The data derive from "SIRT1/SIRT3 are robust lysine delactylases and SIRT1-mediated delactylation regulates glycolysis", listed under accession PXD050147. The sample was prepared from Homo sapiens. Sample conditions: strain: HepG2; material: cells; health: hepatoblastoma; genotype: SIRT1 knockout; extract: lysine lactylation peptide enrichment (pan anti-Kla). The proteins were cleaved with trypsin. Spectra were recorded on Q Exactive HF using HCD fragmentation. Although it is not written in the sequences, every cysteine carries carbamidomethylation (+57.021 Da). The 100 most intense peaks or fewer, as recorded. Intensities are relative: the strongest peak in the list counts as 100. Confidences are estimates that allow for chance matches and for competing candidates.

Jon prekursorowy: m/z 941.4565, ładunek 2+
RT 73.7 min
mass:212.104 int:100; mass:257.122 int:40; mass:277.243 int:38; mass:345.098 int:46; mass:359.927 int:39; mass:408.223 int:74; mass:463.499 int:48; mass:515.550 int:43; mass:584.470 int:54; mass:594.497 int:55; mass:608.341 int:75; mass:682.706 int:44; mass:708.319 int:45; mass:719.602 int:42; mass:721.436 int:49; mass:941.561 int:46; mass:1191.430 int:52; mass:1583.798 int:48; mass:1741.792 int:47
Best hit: NPSGINDDYGQLK(+72.02)NFK
Confidence in the match: low
Neutral mass: 1880.898 Da
Peaks accounted for: y3 at 408.223, y4 at 608.341, y5 at 721.436, y13 at 1583.798, b2 at 212.104